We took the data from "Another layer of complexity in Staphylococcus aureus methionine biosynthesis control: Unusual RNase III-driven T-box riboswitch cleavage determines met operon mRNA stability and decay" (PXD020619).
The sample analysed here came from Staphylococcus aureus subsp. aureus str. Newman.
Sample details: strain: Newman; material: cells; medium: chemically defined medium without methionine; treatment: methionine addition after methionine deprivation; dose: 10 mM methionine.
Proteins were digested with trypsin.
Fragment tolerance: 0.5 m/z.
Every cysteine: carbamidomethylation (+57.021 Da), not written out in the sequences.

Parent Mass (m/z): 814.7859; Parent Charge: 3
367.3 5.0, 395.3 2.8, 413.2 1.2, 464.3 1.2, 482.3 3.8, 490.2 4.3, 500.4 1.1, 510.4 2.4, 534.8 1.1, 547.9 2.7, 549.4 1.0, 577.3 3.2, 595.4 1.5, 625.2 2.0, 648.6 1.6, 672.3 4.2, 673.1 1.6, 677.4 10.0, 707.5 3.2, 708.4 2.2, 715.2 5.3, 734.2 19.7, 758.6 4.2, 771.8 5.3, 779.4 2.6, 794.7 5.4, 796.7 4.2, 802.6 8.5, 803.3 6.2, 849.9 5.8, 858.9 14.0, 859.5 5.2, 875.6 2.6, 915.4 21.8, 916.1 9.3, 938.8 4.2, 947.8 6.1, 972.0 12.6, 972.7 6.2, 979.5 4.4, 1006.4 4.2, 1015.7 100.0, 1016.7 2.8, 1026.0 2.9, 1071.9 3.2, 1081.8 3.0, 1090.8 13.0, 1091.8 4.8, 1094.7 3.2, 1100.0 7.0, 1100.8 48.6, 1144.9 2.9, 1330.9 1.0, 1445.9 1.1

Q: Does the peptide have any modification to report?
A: The answer is yes: a heavy SILAC label on K11, a heavy SILAC label on K16 and a heavy SILAC label on K21.

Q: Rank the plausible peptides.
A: EIGISLLEEDK[+8.0142]IDFAK[+8.0142]DLLEK[+8.0142] - very strong, 99%

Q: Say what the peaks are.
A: {"b4-H2O": 395.3, "b4": 413.2, "b5-H2O": 482.3, "y4": 510.4, "y9^2": 547.9, "y5": 625.2, "y17^3": 677.4, "y19^3": 734.2, "y13^2": 794.7, "y14^2": 858.9, "y15^2": 915.4, "y16^2": 972.0, "y8": 979.5, "y17^2": 1015.7, "y9": 1094.7, "y19^2": 1100.8, "b20^2": 1144.9}

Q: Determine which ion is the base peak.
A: Peak m/z 1015.7 -> y17^2: the last 17 residues (SLLEEDKIDFAKDLLEK), charge 2+.

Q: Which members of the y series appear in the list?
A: y4, y5, y8, y9, y13, y14, y15, y16, y17 and y19.